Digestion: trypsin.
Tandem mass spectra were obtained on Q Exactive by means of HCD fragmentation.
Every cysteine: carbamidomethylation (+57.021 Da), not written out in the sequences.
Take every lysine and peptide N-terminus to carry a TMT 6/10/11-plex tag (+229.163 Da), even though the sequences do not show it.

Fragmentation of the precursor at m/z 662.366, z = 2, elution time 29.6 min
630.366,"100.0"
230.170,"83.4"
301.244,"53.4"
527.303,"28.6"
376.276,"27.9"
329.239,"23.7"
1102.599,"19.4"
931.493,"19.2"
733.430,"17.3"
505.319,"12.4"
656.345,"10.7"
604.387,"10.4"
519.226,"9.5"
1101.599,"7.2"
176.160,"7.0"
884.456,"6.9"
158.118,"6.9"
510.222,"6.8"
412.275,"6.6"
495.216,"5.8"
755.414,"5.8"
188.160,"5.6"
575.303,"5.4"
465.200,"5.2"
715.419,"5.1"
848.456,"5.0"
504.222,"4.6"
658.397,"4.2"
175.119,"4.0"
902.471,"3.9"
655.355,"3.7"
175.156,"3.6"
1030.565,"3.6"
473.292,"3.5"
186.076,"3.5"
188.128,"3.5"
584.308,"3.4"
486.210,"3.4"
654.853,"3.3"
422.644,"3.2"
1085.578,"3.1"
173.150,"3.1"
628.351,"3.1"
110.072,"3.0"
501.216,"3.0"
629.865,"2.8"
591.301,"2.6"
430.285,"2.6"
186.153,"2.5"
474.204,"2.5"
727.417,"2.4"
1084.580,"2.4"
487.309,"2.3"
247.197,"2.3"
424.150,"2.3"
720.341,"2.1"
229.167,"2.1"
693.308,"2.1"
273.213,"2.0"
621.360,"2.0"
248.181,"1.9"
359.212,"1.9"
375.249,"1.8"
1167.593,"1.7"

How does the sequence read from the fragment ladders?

The neutral mass calculated from the precursor m/z 662.366 and charge 2+ is 1322.717 Da.

The y series goes from the C-terminus, and its starting value is water plus a proton (19.018):
y1 376.276: +357.258 = K(+229.16)
y2 505.319: +129.043 = E
y3 604.387: +99.068 = V
y4 733.430: +129.043 = E
y5 848.456: +115.026 = D
Subtracting the last y ion from MH+: 475.27 = maybe M(+15.99) + V, after taking off the terminal +229.16; order not shown

From the N-terminus, the b series, with one proton (1.007) as its origin:
b1 329.239: +328.232 = V with the terminal +229.16
b3 591.301: +262.062 = maybe D + M(+15.99), or M + M; order not shown
b4 720.341: +129.040 = E
Subtract the last b ion from the whole peptide (MH+, less water): 585.37 = an unread stretch

Given the precursor mass, the b ion at 329.239 and the y ion at 848.456 break bonds that are 147.04 apart: M(+15.99)

Matched to VM[Oxidation]DEVEK, 1322.716 Da calc.

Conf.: high, 99%
Fragment assignments: whole tag 230.17, a1 301.24, b1 329.24, y1 376.28, b2-CH4SO 412.28, y2-H2O 487.31, y2 505.32, b3-CH4SO 527.30, b3 591.30, y3 604.39, precursor-CH4SO^2 630.37, b4-CH4SO 656.35, y4-H2O 715.42, b4 720.34, y4 733.43, b5-CH4SO 755.41, y5 848.46, b6-CH4SO 884.46, y6-CH4SO 931.49